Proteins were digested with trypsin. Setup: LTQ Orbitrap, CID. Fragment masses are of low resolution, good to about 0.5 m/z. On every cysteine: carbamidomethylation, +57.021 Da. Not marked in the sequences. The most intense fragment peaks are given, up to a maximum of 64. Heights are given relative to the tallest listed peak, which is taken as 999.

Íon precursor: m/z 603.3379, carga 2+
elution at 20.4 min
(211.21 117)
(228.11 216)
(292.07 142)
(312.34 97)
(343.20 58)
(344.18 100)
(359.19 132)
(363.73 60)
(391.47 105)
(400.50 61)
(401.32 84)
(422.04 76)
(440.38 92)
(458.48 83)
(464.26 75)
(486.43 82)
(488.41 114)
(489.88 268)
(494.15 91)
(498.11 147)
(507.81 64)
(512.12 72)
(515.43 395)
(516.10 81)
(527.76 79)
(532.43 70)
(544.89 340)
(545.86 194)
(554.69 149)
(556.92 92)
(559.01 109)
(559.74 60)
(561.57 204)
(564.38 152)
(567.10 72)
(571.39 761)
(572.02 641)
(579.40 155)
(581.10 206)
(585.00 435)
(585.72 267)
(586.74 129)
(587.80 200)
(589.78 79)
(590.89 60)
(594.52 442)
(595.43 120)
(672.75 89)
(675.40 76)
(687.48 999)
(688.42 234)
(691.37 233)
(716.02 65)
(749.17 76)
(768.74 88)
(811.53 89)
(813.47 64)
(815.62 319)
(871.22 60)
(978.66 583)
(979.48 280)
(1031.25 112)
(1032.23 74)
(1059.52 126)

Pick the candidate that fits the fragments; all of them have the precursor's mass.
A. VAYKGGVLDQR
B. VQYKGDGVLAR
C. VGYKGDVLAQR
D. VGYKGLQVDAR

Answer: B
Matched b and y ions by option: 5 for A, 13 for B, 3 for C and 2 for D.

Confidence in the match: firm, 99%
Peak annotations: {"y3": 359.19, "y4": 458.48, "y5": 515.43, "y7": 687.48, "y7++": 344.18, "y8": 815.62, "y9": 978.66, "y9++": 489.88, "b2": 228.11, "b3": 391.47, "b6": 691.37, "y4-H2O": 440.38, "b2-NH3": 211.21, "parent-H2O++": 594.52, "y7 13C": 688.42, "y9 13C": 979.48}